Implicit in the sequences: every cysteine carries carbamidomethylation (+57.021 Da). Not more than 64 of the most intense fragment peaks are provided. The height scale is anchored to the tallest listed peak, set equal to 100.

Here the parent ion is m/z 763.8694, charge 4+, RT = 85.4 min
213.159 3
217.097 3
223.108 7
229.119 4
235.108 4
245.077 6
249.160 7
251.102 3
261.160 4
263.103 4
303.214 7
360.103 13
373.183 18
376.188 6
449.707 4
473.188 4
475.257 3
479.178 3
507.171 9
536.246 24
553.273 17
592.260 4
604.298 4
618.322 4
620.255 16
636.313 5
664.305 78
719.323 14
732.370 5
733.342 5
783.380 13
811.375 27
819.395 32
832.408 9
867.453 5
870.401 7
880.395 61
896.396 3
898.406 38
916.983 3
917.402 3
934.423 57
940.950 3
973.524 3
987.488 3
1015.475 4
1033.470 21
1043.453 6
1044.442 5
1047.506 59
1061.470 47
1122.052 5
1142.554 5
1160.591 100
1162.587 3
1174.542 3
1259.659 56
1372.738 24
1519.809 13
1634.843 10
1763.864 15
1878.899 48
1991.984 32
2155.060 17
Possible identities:
  RTDYQFSYIDEDFLVLIDSNGEEKR | 0.99
Chemical formula: C135H202N34O47 | Precursor mass error: +0.8 ppm | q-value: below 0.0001 | From protein: Eukaryotic translation initiation factor 5A (SMACR_01714, A0A8S9A1U8) | Location: 93-117
Assignments:
213.159 3 internal LV
217.097 3 internal FS-H2O
223.108 7 internal SY-CO
229.119 4 internal ID
235.108 4 internal FS
245.077 6 internal DE
249.160 7 unknown
251.102 3 internal SY
261.160 4 internal FL
263.103 4 internal DF
303.214 7 y2
360.103 13 internal DED
373.183 18 b3
376.188 6 internal DFL
449.707 4 b7^2+
473.188 4 internal IDED
475.257 3 internal DFLV
479.178 3 unknown
507.171 9 internal DEDF
536.246 24 b4
553.273 17 unknown
592.260 4 unknown
604.298 4 unknown
618.322 4 y5
620.255 16 unknown
636.313 5 a5
664.305 78 b5
719.323 14 unknown
732.370 5 y6
733.342 5 unknown
783.380 13 a6
811.375 27 b6
819.395 32 y7
832.408 9 unknown
867.453 5 unknown
870.401 7 unknown
880.395 61 b7-H2O
896.396 3 unknown
898.406 38 b7
916.983 3 unknown
917.402 3 y8-NH3
934.423 57 y8
940.950 3 unknown
973.524 3 unknown
987.488 3 y17-H2O^2+
1015.475 4 unknown
1033.470 21 a8
1043.453 6 b8-H2O
1044.442 5 b8-NH3
1047.506 59 y9
1061.470 47 b8
1122.052 5 unknown
1142.554 5 unknown
1160.591 100 y10
1162.587 3 unknown
1174.542 3 b9
1259.659 56 y11
1372.738 24 y12
1519.809 13 y13
1634.843 10 y14
1763.864 15 y15
1878.899 48 y16
1991.984 32 y17
2155.060 17 y18

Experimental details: Taxonomy: Sordaria macrospora. Conditions of this sample: strain: R19027 (wild type); genotype: wild type; genome: PRJNA391581; material: mycelium; time: 7 days; medium: BMM liquid medium; method: trypsin digestion, pH 8. Peptides were produced with trypsin as the protease.